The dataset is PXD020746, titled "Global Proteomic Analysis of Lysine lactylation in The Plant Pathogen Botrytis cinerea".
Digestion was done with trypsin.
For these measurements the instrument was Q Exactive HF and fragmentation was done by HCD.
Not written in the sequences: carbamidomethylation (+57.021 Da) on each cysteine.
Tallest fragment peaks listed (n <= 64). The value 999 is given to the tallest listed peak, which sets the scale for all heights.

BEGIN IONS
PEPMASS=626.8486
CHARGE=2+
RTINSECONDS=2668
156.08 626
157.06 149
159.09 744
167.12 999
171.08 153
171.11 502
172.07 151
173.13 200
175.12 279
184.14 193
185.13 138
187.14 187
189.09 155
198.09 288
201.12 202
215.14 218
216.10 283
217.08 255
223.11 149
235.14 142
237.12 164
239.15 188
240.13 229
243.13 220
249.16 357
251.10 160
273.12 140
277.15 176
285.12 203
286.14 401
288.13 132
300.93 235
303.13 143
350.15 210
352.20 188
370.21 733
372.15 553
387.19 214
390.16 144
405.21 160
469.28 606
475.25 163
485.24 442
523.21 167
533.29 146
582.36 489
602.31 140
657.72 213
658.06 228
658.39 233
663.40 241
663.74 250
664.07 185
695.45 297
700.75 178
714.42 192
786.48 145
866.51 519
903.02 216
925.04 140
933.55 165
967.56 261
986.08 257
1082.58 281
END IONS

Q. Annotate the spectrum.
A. {"156.08": "y1", "370.21": "y2", "469.28": "y3", "582.36": "y4", "695.45": "y5", "866.51": "y7", "967.56": "y8", "1082.58": "y9", "171.11": "b2", "286.14": "b3", "387.19": "b4", "352.20": "y2-H2O", "273.12": "internal-TGN"}

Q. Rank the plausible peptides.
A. GLDTGNLIVK[hydroxyisobutyryl]H
Probability correct: 0.90

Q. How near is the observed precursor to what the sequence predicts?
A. The computed m/z is 626.8484; the error is therefore +0.3 ppm.

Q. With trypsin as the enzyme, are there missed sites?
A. None present.

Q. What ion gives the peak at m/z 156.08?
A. It is y1 at m/z 156.08: the last residue (H), charge 1+.

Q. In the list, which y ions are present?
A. y1, y2, y3, y4, y5, y7, y8 and y9.